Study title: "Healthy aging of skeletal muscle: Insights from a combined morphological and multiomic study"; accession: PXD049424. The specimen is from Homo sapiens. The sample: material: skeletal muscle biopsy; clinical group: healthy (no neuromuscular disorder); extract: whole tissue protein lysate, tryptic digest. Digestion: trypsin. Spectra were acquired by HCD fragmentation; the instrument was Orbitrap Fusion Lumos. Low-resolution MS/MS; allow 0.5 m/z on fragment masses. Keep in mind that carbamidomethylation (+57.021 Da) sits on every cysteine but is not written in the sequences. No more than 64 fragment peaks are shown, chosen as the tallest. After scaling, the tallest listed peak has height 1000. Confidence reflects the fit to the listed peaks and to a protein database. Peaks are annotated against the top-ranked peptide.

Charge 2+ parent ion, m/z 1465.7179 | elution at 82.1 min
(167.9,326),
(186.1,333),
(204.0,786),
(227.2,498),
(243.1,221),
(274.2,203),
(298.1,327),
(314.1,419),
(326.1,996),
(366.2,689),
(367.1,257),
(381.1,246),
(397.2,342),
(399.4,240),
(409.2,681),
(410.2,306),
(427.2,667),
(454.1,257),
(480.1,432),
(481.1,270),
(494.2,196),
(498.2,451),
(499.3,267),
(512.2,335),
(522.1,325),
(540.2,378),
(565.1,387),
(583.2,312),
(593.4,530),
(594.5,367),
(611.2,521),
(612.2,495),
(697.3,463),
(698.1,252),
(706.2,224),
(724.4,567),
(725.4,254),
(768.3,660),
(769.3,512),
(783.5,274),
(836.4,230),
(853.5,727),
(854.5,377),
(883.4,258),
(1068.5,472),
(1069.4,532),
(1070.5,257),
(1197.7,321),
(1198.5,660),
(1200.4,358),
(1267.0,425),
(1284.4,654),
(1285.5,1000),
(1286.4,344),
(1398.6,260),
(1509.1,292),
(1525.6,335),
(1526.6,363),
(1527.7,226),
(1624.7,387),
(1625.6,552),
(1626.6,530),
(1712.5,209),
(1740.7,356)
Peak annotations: 697.3 is y5; 768.3 is y6 +A; 883.4 is y7 +D; 1068.5 is y9 +GQ; 1197.7 is y10 +E; 1284.4 is y11 +S; 1525.6 is y13 +QL; 1624.7 is y14 +V; 298.1 is b3 +APE; 397.2 is b4 +V; 498.2 is b5 +T; 611.2 is b6 +I; 724.4 is b7 +L; 853.5 is b8 +E; 706.2 is b7-H2O; 836.4 is b8-NH3; 725.4 is b7+i; 854.5 is b8+i; 1526.6 is y13+i
Proposed peptides:
1. APEVTILEPLQDVQLSEGQDASFQCR: confident, 99%
Error: +2.9 ppm; Protein match: Obscurin (OBSCN, Q5VST9); Position in protein: 4247-4272; Taxon: Homo sapiens; Order taken from the database: A1-E3, P9-D12, Q14-L15, G18-Q19, S22-R26